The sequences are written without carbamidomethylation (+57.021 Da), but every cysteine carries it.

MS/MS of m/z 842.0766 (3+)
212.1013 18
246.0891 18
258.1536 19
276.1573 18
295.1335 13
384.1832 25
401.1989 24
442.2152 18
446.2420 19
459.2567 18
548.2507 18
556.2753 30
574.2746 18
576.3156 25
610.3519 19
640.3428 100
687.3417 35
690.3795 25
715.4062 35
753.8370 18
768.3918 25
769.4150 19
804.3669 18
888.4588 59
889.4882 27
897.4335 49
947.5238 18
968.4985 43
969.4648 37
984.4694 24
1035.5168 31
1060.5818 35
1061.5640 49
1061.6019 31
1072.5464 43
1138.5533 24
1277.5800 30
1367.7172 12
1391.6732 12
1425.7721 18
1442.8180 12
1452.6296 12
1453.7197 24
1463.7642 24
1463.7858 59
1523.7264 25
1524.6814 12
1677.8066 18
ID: MNVTQLNSLASSNEFWQQGLEK, probability 0.90
PTMs: none; Monoisotopic mass: 2523.2064 Da; Mass error: +0.6 ppm; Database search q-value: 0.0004; Protein match: Ferritin (D915_003631, A0A2H1CIR0); Residues: 76-97; Neutral mass: 2523.208 Da
Interpreted peaks:
212.1013 18 unknown
246.0891 18 b2
258.1536 19 unknown
276.1573 18 y2
295.1335 13 unknown
384.1832 25 unknown
401.1989 24 unknown
442.2152 18 unknown
446.2420 19 unknown
459.2567 18 unknown
548.2507 18 unknown
556.2753 30 unknown
574.2746 18 b5
576.3156 25 unknown
610.3519 19 unknown
640.3428 100 unknown
687.3417 35 b6
690.3795 25 unknown
715.4062 35 unknown
753.8370 18 y13-NH3++
768.3918 25 unknown
769.4150 19 unknown
804.3669 18 unknown
888.4588 59 y7
889.4882 27 unknown
897.4335 49 unknown
947.5238 18 unknown
968.4985 43 unknown
969.4648 37 unknown
984.4694 24 b9-NH3
1035.5168 31 y8
1060.5818 35 unknown
1061.5640 49 unknown
1061.6019 31 unknown
1072.5464 43 b10
1138.5533 24 unknown
1277.5800 30 unknown
1367.7172 12 unknown
1391.6732 12 unknown
1425.7721 18 unknown
1442.8180 12 unknown
1452.6296 12 unknown
1453.7197 24 unknown
1463.7642 24 unknown
1463.7858 59 unknown
1523.7264 25 y13
1524.6814 12 unknown
1677.8066 18 unknown

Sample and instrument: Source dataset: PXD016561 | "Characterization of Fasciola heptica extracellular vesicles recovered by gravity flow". Source organism: Fasciola hepatica. The study characterises the protein cargo of extracellular vesicles released in vitro by adult Fasciola hepatica and isolated by a gravity flow dialysis method, comparing it with vesicles from differential centrifugation, and tests their immunomodulatory effects on murine dendritic cells. The deposited data are a shotgun proteomics identification of the gravity-flow vesicles. Extracellular vesicles from 5 h adult worm excretory-secretory culture, concentrated by gravity flow dialysis (1000 kDa) and 0.2 µm filtered; in-solution trypsin digestion, C18 stage tip, nanoLC-ESI-MS/MS on Orbitrap Fusion, Mascot/Scaffold search. The protein sample was treated with trypsin for digestion.